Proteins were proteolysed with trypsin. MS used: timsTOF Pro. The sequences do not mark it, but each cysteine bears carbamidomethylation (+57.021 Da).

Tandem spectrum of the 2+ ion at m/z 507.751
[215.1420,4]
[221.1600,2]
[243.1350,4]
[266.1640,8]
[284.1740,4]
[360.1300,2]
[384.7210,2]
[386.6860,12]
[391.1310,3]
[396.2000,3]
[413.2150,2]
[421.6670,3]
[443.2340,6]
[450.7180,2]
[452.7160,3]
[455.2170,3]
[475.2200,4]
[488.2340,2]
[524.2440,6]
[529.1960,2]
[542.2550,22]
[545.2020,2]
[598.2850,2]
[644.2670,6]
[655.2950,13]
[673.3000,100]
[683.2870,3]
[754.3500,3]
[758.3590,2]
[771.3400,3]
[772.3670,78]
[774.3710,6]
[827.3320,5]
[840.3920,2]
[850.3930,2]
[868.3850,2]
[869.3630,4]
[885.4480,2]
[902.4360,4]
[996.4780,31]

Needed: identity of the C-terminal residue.
Lysine, written K.

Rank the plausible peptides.
1) ELVMEEHK (near certain, 99%)

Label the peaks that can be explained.
215.1420 -> a2, 243.1350 -> b2, 266.1640 -> y2-H2O, 284.1740 -> y2, 386.6860 -> y6++, 413.2150 -> y3, 443.2340 -> y7++, 524.2440 -> y4-H2O, 542.2550 -> y4, 655.2950 -> y5-H2O, 673.3000 -> y5, 754.3500 -> y6-H2O, 772.3670 -> y6, 840.3920 -> a7, 850.3930 -> b7-H2O, 868.3850 -> b7, 885.4480 -> y7